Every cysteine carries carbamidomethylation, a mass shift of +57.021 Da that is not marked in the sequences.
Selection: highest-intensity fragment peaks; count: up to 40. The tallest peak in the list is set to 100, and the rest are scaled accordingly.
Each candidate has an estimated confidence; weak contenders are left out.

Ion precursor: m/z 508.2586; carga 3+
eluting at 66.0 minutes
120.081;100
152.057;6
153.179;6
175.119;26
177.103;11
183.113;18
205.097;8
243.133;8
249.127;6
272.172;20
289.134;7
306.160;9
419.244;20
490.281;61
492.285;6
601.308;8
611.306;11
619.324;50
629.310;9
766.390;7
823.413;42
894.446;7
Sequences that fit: {"LEEGTVAGFEALMR": 0.99}
Modifications: none
Chemical formula: C66H107N17O22S
Precursor mass error: +2.8 ppm
Intensity explained: 86%
Backbone bonds with an ion: 9 of 13
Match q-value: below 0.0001
Protein's organism: Brucella abortus
Residues the ladder does not order: L1-E2, E3-V6
Fragment ions:
120.081;100 = imm. F
152.057;6 = ?
153.179;6 = ?
175.119;26 = y1
177.103;11 = int. GF-CO
183.113;18 = ?
205.097;8 = int. GF
243.133;8 = b2
249.127;6 = ?
272.172;20 = ?
289.134;7 = y2-NH3
306.160;9 = y2
419.244;20 = y3
490.281;61 = y4
492.285;6 = ?
601.308;8 = y5-H2O
611.306;11 = b6-H2O
619.324;50 = y5
629.310;9 = b6
766.390;7 = y6
823.413;42 = y7
894.446;7 = y8

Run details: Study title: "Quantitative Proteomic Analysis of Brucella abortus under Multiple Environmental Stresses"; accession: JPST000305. The sample is from Brucella abortus. Sample details: strain: 104-M; material: cells. The digestion used trypsin. Data were collected on Q Exactive.